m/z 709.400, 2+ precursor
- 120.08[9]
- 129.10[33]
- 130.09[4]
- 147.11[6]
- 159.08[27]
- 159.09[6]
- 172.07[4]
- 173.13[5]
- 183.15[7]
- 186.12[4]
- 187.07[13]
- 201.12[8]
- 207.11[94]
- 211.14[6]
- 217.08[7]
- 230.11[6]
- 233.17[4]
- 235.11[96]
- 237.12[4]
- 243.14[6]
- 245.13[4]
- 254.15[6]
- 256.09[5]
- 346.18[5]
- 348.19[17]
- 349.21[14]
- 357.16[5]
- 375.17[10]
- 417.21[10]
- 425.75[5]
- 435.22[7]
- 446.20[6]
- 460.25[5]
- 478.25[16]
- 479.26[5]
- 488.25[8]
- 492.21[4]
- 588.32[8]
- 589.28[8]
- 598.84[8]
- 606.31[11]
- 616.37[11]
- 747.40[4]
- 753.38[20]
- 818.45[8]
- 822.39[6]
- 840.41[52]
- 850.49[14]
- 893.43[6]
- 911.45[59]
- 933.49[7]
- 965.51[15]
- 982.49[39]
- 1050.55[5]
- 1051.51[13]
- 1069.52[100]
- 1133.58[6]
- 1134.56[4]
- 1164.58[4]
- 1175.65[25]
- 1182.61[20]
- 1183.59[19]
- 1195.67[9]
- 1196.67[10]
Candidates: {"GGKPIFAMPSITAK": 0.90}
Mods: none
Elemental formula: C65H108N16O17S
Calculated monoisotopic mass: 1416.7799 Da
Intensity explained: 13%
Bond coverage: 6 of 13
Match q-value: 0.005
Organism: Cellulophaga lytica
Labelled peaks:
120.08	imm(F)
129.10	y1-H2O+
130.09	y1-NH3+
147.11	y1+
201.12	y2-NH3+
243.14	b3+
616.37	y6+
747.40	y7+
818.45	y8+
965.51	y9+
1175.65	y11+

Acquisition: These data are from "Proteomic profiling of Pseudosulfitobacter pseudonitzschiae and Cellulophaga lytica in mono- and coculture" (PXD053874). Organisms in this study: Cellulophaga lytica and Pseudosulfitobacter pseudonitzschiae. Sample details: material: cells from agar colonies; medium: RMAR agar (1.2% agar). Protease for the digest: trypsin. Setup: Orbitrap Exploris 480, HCD.